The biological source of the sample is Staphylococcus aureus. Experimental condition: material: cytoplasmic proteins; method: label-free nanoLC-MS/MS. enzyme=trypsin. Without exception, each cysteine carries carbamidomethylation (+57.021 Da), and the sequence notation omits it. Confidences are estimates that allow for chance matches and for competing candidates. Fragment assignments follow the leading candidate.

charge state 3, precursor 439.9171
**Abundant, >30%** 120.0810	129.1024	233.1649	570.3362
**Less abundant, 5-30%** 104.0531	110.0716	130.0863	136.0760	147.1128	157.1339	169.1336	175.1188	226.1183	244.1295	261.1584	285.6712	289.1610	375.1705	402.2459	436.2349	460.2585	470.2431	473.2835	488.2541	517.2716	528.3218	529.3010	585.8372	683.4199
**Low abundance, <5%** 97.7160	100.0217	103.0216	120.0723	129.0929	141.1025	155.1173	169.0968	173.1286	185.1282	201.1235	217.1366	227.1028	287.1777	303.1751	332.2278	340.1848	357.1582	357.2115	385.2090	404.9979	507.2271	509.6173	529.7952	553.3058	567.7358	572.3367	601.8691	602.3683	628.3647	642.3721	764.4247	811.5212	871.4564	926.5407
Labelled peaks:
570.3362	y5
120.0810	immonium F
233.1649	a2
488.2541	internal IMDK
244.1295	internal DK
375.1705	internal MDK
285.6712	y5²⁺
261.1584	b2
683.4199	y6
473.2835	y4
104.0531	immonium M
175.1188	y1
402.2459	y3
585.8372	y10²⁺
926.5407	y8
303.1751	y2
553.3058	y5-NH3
811.5212	y7
357.2115	internal DKI
507.2271	b4
169.0968	internal PA
141.1025	internal PA-CO
Top hit: FIMDKIPAVQR
Match confidence: almost certain
PTMs: none
Formula: C60H100N16O15S
Theoretical neutral mass: 1316.7275 Da
Error: +1.5 ppm
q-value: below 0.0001
Source protein: DEAD-box ATP-dependent RNA helicase CshA (cshA, Q99SH6)
Protein positions: 166-176
Neutral mass: 1316.729 Da
Stretches of unproven order: none